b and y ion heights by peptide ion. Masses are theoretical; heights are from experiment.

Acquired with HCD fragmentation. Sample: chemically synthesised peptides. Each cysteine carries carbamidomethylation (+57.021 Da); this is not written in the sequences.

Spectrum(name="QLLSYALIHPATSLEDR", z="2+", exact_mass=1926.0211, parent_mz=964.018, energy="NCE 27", msms=[(175.119, 12, "y1"), (242.150, 14, "b2"), (290.146, 8, "y2"), (355.234, 12, "b3"), (419.188, 2, "y3"), (442.266, 5, "b4"), (513.254, 4, "y9++"), (520.300, 1, "b9++"), (532.273, 2, "y4"), (569.796, 1, "y10++"), (605.329, 2, "b5"), (619.305, 4, "y5"), (626.338, 3, "y11++"), (661.857, 6, "y12++"), (676.366, 16, "b6"), (720.352, 4, "y6"), (743.388, 4, "y13++"), (786.904, 9, "y14++"), (789.451, 18, "b7"), (791.389, 5, "y7"), (843.446, 12, "y15++"), (888.442, 100, "y8"), (899.989, 4, "y16++"), (902.535, 10, "b8"), (1025.501, 96, "y9"), (1039.594, 24, "b9"), (1138.585, 34, "y10"), (1207.683, 2, "b11"), (1251.669, 21, "y11"), (1322.706, 21, "y12"), (1485.770, 8, "y13"), (1572.802, 9, "y14"), (1637.890, 2, "b15"), (1685.886, 4, "y15"), (1752.917, 2, "b16")])

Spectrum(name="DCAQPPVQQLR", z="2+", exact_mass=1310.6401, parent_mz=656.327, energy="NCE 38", msms=[(175.119, 3, "y1"), (276.065, 29, "b2"), (347.102, 9, "b3"), (370.724, 5, "y6++"), (416.262, 3, "y3"), (419.251, 15, "y7++"), (544.320, 6, "y4"), (643.389, 2, "y5"), (740.441, 18, "y6"), (837.494, 100, "y7"), (965.553, 6, "y8"), (1036.590, 7, "y9")])

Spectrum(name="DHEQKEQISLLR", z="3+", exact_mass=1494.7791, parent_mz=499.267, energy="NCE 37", msms=[(175.119, 33, "y1"), (244.663, 1, "y4++"), (253.093, 70, "b2"), (288.203, 13, "y2"), (301.205, 1, "y5++"), (382.136, 24, "b3"), (384.170, 6, "b6++"), (401.287, 15, "y3"), (448.199, 4, "b7++"), (488.319, 100, "y4"), (493.803, 7, "y8++"), (510.194, 20, "b4"), (601.403, 46, "y5"), (622.354, 2, "y10++"), (638.289, 3, "b5"), (729.462, 27, "y6"), (767.332, 3, "b6"), (858.504, 17, "y7"), (895.390, 2, "b7"), (986.599, 5, "y8")])

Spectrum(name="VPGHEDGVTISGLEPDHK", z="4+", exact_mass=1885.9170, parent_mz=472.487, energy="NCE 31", msms=[(147.113, 12, "y1"), (197.128, 5, "b2"), (248.629, 12, "y4++"), (254.150, 1, "b3"), (284.172, 52, "y2"), (313.151, 1, "y5++"), (346.654, 7, "b7++"), (366.193, 2, "y10+++"), (369.693, 3, "y6++"), (391.209, 3, "b4"), (396.188, 3, "b8++"), (398.203, 9, "y7++"), (399.199, 7, "y3"), (441.719, 27, "y8++"), (446.712, 13, "b9++"), (496.251, 100, "y4"), (498.261, 6, "y9++"), (503.254, 3, "b10++"), (520.251, 3, "b5"), (545.265, 1, "y15+++"), (546.770, 1, "b11++"), (548.785, 4, "y10++"), (564.273, 2, "y16+++"), (596.623, 5, "y17+++"), (625.294, 24, "y5"), (626.830, 1, "y12++"), (635.278, 1, "b6"), (684.344, 1, "y13++"), (692.300, 38, "b7"), (738.378, 10, "y6"), (791.368, 18, "b8"), (795.400, 37, "y7"), (882.432, 70, "y8"), (892.416, 17, "b9"), (894.432, 1, "y17++"), (995.516, 7, "y9"), (1005.500, 2, "b10"), (1096.563, 3, "y10"), (1149.553, 6, "b12")])

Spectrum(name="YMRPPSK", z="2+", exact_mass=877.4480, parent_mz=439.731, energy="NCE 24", msms=[(147.113, 83, "y1"), (428.250, 35, "y4"), (451.212, 33, "b3"), (548.265, 15, "b4"), (584.352, 96, "y5"), (715.392, 53, "y6"), (732.350, 100, "b6")])

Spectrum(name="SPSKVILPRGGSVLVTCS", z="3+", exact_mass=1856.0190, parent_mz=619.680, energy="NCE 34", msms=[(106.050, 13, "y1"), (185.092, 20, "b2"), (266.081, 75, "y2"), (272.124, 8, "b3"), (367.128, 26, "y3"), (400.219, 23, "b4"), (466.197, 1, "y4"), (489.808, 1, "b9++"), (499.287, 31, "b5"), (546.830, 1, "b11++"), (590.346, 12, "b12++"), (612.372, 14, "b6"), (639.880, 81, "b13++"), (696.422, 100, "b14++"), (725.456, 12, "b7"), (745.956, 27, "b15++"), (796.480, 6, "b16++"), (1179.684, 2, "b12"), (1278.753, 8, "b13"), (1391.837, 8, "b14")])

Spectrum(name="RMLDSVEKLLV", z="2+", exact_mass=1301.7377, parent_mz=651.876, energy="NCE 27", msms=[(231.170, 12, "y2"), (472.349, 8, "y4"), (516.260, 10, "b4"), (536.795, 100, "b9++"), (593.337, 84, "b10++"), (702.360, 26, "b6"), (831.403, 59, "b7"), (959.498, 41, "b8"), (1072.582, 12, "b9")])

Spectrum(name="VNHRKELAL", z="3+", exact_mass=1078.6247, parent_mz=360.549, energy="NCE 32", msms=[(132.102, 100, "y1"), (203.139, 22, "y2"), (214.119, 11, "b2"), (254.143, 2, "b4++"), (318.190, 6, "b5++"), (351.178, 8, "b3"), (382.712, 29, "b6++"), (433.764, 10, "y7++"), (439.254, 12, "b7++"), (445.266, 3, "y4"), (474.772, 9, "b8++"), (490.785, 11, "y8++"), (507.279, 11, "b4"), (635.374, 6, "b5"), (729.462, 6, "y6"), (764.416, 13, "b6")])

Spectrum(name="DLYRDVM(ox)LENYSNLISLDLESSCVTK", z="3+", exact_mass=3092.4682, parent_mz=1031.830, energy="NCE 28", msms=[(147.113, 5, "y1"), (229.118, 5, "b2"), (248.160, 12, "y2"), (347.229, 5, "y3"), (507.260, 13, "y4"), (548.283, 4, "b4"), (576.274, 7, "b9++"), (576.284, 7, "y10++"), (594.292, 10, "y5"), (633.295, 9, "b10++"), (663.310, 7, "b5"), (681.324, 32, "y6"), (714.827, 40, "b11++"), (758.343, 7, "b12++"), (762.378, 9, "b6"), (810.366, 23, "y7"), (815.364, 5, "b13++"), (871.906, 100, "b14++"), (909.413, 18, "b7"), (923.450, 23, "y8"), (1022.498, 18, "b8"), (1038.477, 52, "y9"), (1151.540, 51, "b9"), (1151.561, 51, "y10"), (1238.593, 94, "y11"), (1265.583, 16, "b10"), (1351.654, 34, "y23++"), (1351.677, 34, "y12"), (1428.646, 7, "b11"), (1629.721, 6, "b13"), (1665.836, 6, "y15"), (1742.805, 5, "b14")])

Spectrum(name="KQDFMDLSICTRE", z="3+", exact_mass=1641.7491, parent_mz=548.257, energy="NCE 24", msms=[(148.060, 4, "y1"), (257.161, 1, "b2"), (283.124, 12, "y4++"), (304.162, 3, "y2"), (339.666, 21, "y5++"), (372.188, 2, "b3"), (383.182, 14, "y6++"), (405.209, 16, "y3"), (439.724, 7, "y7++"), (483.223, 14, "b8++"), (519.256, 7, "b4"), (539.766, 1, "b9++"), (565.240, 100, "y4"), (650.297, 6, "b5"), (678.324, 39, "y5"), (748.355, 7, "b12++"), (765.324, 78, "b6"), (878.408, 21, "b7"), (965.440, 21, "b8"), (993.467, 2, "y8"), (1078.524, 3, "b9")])